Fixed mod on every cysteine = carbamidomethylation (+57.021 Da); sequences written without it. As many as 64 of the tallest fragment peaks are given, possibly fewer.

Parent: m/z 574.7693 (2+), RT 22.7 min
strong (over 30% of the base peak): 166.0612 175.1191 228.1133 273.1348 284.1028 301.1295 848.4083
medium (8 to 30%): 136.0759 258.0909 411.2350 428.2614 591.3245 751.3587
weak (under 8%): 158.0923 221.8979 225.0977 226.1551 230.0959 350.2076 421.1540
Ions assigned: [(175.1191, "y1 +R"), (428.2614, "y4 +PGV"), (591.3245, "y5 +Y"), (751.3587, "y6 +C"), (848.4083, "y7 +P"), (301.1295, "b2 +YH"), (158.0923, "y1-NH3"), (411.2350, "y4-NH3"), (273.1348, "a2"), (230.0959, "internal PC-CO"), (258.0909, "internal PC"), (421.1540, "internal PCY"), (136.0759, "immonium Y")]
ID: YHPCYPGVR - confident
Formula: C52H73N15O13S
Share of listed intensity explained: 68%
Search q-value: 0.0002
Protein match: Thrombospondin-4 (THBS4, F7E0P3)
Residues: 332-340
Species: Equus caballus
Measured neutral mass: 1147.524 Da
Residues the ladder does not order: Y1-H2, P6-V8

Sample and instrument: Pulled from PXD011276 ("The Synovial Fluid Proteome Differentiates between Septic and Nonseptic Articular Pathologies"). The specimen is from Equus caballus. Sample details: material: synovial fluid; health: osteochondrosis; extract: ProteoMiner low-abundance protein enrichment, on-bead tryptic digest. Protein cleavage by trypsin. Spectra were acquired on Q Exactive.